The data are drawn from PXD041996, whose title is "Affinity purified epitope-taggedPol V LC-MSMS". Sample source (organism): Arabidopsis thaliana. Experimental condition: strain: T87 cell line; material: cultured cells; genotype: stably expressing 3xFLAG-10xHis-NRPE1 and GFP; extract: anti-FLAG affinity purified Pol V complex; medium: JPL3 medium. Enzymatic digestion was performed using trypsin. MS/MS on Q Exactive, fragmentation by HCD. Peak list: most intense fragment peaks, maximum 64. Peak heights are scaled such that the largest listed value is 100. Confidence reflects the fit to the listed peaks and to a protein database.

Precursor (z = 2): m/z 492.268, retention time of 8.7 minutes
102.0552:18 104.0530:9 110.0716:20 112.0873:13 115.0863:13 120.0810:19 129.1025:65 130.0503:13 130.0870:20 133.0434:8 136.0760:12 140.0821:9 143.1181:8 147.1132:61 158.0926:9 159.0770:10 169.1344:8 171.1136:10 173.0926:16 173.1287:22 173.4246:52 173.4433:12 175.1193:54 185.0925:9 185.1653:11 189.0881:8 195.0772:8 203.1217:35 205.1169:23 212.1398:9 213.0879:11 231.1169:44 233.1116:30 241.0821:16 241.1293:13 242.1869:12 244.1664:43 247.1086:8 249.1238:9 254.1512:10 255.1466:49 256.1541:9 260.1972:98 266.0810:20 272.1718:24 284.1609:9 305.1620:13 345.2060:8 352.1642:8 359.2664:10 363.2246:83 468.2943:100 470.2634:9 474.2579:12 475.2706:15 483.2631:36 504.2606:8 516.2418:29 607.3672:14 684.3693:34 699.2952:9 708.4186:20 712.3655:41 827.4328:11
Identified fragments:
102.0552	a1
112.0873	R-NH3 immonium
130.0503	b1
158.0926	y1-NH3
175.1193	y1
241.0821	b2-H2O
255.1466	y2-NH3
272.1718	y2
363.2246	y6++
468.2943	y4
483.2631	p-H2O++
516.2418	b4
607.3672	y5-NH3
684.3693	a6
708.4186	y6-NH3
712.3655	b6
Match: [Acetyl]-SETRPVPR
Estimated probability: 99%
Other contenders: none
Mods: acetylation on the N-terminus | Formula: C41H70N14O14 | Theoretical neutral mass: 982.5196 Da | Matched intensity: 38% | Bond coverage: 5 of 7 | Source protein: At1g05205 (At1g05205, Q8LG56) | Location: 2-9